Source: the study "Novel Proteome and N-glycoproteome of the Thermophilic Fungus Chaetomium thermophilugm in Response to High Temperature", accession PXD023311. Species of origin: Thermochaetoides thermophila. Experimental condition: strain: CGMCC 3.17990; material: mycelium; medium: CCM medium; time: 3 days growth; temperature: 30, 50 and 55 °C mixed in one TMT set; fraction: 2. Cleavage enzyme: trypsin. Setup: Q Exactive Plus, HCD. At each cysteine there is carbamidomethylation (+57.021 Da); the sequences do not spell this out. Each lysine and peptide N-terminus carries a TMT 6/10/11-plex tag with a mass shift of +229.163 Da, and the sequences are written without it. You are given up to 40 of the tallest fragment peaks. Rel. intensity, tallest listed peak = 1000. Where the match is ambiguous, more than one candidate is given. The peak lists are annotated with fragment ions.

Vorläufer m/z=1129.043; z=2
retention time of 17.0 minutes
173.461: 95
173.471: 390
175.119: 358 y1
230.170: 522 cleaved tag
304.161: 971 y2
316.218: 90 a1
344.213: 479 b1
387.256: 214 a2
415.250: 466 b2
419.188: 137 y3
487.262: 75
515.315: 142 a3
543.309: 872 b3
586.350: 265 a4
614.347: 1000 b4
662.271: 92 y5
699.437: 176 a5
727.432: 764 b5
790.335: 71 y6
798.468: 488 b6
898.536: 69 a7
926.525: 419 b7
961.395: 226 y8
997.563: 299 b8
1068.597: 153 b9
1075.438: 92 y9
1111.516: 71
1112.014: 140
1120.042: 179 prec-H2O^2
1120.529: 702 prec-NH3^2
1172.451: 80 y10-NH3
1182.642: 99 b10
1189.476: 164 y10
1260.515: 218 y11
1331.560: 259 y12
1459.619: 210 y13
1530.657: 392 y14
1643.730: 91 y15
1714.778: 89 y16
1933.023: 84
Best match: NAQAIAQAANNGNQNEDER
Certainty: confident
Explained intensity: 93%; From protein: non-specific serine/threonine protein kinase (CTHT_0007940, G0RZX2); Organism: Chaetomium thermophilum; Precursor neutral mass: 2256.071 Da; Order not fixed by the main ion series: G12-N13, N15-E16